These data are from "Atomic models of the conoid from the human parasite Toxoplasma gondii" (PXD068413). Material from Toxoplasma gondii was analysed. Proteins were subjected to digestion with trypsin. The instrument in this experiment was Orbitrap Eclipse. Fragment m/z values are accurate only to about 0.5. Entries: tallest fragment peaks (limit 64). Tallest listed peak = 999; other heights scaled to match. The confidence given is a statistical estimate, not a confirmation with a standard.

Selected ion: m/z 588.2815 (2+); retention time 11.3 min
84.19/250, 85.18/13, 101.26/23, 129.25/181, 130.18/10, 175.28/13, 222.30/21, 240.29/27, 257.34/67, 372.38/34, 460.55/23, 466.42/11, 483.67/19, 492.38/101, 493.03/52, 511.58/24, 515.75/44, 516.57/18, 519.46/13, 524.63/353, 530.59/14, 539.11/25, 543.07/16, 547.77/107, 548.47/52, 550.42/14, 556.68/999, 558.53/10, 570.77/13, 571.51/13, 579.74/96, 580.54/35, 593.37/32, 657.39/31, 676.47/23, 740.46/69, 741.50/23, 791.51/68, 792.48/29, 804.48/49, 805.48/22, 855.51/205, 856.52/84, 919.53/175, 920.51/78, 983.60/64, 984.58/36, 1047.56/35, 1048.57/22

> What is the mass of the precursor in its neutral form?
Result 1174.548 Da; calc: (m/z − 1.00728) × 2.

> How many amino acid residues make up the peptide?
9 residues long.

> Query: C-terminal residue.
Arginine, R.

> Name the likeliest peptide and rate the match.
KKDFTM[Oxidation]M[Oxidation]SR (confidence 99%)

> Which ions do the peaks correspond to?
101.26 → a1
175.28 → y1
240.29 → b2-NH3
257.34 → b2
372.38 → b3
460.55 → y7^2
492.38 → b8-H2O^2
519.46 → b4
524.63 → y8^2
579.74 → precursor-H2O^2
657.39 → y5
804.48 → y6
805.48 → y6 13C
919.53 → y7
920.51 → y7 13C
983.60 → b8-H2O
1047.56 → y8
1048.57 → y8 13C

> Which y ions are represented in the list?
y1, y5, y6, y7 and y8.

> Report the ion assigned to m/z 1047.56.
Assignment for m/z 1047.56: y8, i.e. the last 8 residues (KDFTMMSR), charge 1+.

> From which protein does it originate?
Uncharacterized protein (TGME49_264040, S8F8E7), residues 156 to 164.

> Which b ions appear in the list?
b2, b3 and b4.